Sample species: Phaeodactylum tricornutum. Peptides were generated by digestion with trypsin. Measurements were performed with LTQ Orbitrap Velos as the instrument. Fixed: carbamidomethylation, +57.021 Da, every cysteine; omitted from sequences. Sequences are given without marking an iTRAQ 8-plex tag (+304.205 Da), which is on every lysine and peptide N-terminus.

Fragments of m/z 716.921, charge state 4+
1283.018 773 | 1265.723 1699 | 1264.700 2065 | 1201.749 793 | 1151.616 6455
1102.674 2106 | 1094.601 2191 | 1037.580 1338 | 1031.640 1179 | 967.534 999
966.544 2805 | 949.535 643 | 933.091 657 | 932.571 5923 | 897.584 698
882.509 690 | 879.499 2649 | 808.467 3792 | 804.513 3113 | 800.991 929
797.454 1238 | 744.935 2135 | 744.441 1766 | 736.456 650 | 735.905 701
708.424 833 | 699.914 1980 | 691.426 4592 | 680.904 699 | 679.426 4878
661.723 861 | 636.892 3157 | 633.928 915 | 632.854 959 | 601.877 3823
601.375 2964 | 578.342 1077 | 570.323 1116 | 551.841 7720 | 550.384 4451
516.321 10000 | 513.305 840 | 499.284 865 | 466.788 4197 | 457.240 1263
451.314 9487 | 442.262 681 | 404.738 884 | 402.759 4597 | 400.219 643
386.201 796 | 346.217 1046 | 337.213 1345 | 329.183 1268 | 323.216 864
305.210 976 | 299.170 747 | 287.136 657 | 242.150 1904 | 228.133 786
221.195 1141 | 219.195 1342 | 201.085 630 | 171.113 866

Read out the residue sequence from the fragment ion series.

Given a precursor m/z of 716.921 and a charge of 4+, the neutral mass equals 2863.655 Da.

For the y series, read from the C-terminus and start from water plus a proton (19.018):
y1 451.314: +432.296 = K(+304.21)
y2 550.384: +99.070 = V
y3 679.426: +129.042 = E
y4 808.467: +129.041 = E
y5 879.499: +71.032 = A
y6 966.544: +87.045 = S
y7 1037.580: +71.036 = A
y8 1094.601: +57.021 = G
y9 1151.616: +57.015 = G
y10 1264.700: +113.084 = L/I
Beyond the last y ion, up to the whole peptide (MH+): 1599.96 = a stretch of undetermined residues

b fragments, read from the N-terminus, starting with one proton (1.007):
b? 578.342: +577.335 = a gap, perhaps C(+57.02) + L/I, or S + W, after taking off the terminal +304.21
b? 691.426: +113.084 = L/I
b? 804.513: +113.087 = L/I
b? 932.571: +128.058 = Q
b? 1031.640: +99.069 = V
b? 1102.674: +71.034 = A
b? 1201.749: +99.075 = V

From b 1201.749, y 1264.700 and the neutral mass: 399.22 = a stretch of undetermined residues

Combined: [577.335]LLQVAV[399.22]LGGASAEEVK. These steps give only the mass of each gap. Read L as L or I.

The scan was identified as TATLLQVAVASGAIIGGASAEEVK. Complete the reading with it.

The gap of 577.335 is [+304.2054]-TAT, calculated 577.338.
The gap of 399.22 is ASGAI, calculated 399.212.
The whole peptide comes to 2863.648 Da, against 2863.655 measured.

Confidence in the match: confident
Peak assignments: [(451.31, "y1"), (550.38, "y2"), (679.43, "y3"), (808.47, "y4"), (404.74, "y4^2"), (879.50, "y5"), (966.54, "y6"), (1037.58, "y7"), (1094.60, "y8"), (1151.62, "y9"), (1264.70, "y10"), (632.85, "y10^2"), (578.34, "b3"), (691.43, "b4"), (804.51, "b5"), (932.57, "b6"), (1031.64, "b7"), (1102.67, "b8"), (1201.75, "b9"), (171.11, "VA internal"), (201.09, "AE internal"), (228.13, "QV internal"), (242.15, "LQ internal"), (287.14, "ASGA internal"), (299.17, "QVA internal"), (329.18, "AVAS internal"), (305.21, "whole tag")]